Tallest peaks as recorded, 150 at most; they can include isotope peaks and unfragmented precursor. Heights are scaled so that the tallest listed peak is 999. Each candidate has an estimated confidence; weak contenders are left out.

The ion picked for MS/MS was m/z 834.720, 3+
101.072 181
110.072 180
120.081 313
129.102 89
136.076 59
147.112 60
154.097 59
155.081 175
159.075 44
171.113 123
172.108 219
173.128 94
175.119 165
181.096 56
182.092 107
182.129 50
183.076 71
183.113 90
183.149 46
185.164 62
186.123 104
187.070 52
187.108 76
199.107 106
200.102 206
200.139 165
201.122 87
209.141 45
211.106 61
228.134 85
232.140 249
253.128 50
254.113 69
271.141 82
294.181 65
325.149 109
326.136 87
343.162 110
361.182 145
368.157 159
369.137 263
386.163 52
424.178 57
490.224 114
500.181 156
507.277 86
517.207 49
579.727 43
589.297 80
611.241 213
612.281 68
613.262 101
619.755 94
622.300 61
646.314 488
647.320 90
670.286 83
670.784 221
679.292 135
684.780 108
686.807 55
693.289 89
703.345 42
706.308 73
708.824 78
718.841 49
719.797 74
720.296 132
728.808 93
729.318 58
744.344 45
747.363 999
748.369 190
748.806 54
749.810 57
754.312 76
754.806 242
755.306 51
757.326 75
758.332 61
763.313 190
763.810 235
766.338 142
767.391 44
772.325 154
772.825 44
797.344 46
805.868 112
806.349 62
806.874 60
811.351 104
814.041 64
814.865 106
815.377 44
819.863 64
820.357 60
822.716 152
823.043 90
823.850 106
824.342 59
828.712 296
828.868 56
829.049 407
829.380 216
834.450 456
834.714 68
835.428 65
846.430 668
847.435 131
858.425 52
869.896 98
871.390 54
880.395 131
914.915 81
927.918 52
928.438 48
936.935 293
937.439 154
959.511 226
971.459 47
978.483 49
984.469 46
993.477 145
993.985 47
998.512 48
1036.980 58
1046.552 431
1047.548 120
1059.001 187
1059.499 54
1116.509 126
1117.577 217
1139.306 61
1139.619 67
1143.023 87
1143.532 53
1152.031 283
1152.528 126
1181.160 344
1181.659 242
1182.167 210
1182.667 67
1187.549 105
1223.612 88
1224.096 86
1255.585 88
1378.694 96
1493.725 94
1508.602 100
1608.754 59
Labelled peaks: a1 = 101.072; Imm-F = 120.081; internal AS = 159.075; a2 = 172.108; internal SI-CO = 173.128; y1 = 175.119; y3 2+ = 181.096; b2-H2O = 182.092; b2-NH3 = 183.076; internal SI-H2O = 183.113; internal AD = 187.070; b2 = 200.102; internal SI = 201.122; y2 = 232.140; b3-H2O = 253.128; b3-NH3 = 254.113; b3 = 271.141; y3 = 361.182; b4-H2O = 368.157; b4-NH3 = 369.137; b4 = 386.163; y4 = 490.224; b5-NH3 = 500.181; b5 = 517.207; y5 = 589.297; b6-H2O = 612.281; b6-NH3 = 613.262; y6 = 646.314; y6 isotope = 647.320; y7 = 747.363; y7 isotope = 748.369; y15 2+ = 823.850; precursor-H2O 3+ = 828.712; precursor-H2O 3+ isotope = 829.049; precursor-H2O 3+ 2nd isotope = 829.380; precursor 3+ = 834.714; y8 = 846.430; y8 isotope = 847.435; y16-H2O 2+ = 871.390; y16 2+ = 880.395; y17 2+ = 936.935; y17 2+ isotope = 937.439; y9 = 959.511; y18-H2O 2+ = 984.469; y18 2+ = 993.477; y18 2+ isotope = 993.985; y10 = 1046.552; y10 isotope = 1047.548; y19 2+ = 1059.001; y19 2+ isotope = 1059.499; y20 2+ = 1116.509; y11 = 1117.577; y21-H2O 2+ = 1143.023; y21-H2O 2+ isotope = 1143.532; y21 2+ = 1152.031; y21 2+ isotope = 1152.528; y22 2+ = 1187.549; y13 = 1378.694; y14 = 1493.725
Sequences that fit:
- QAADMILLDDNFASIVTGVEEGR, carrying a calcium ion in place of two protons (+37.947 Da) at an undetermined site (confidence 90%)

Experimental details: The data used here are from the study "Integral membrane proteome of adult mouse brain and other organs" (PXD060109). In terms of species, the sample is from Mus musculus. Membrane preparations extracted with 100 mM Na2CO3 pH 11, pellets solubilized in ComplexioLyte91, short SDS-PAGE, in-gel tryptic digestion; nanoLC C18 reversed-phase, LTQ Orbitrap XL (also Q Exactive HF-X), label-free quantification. Recorded for this sample: genotype: wild type; material: forebrain; extract: integral membrane fraction (carbonate-extracted); time: adult. Digested with trypsin.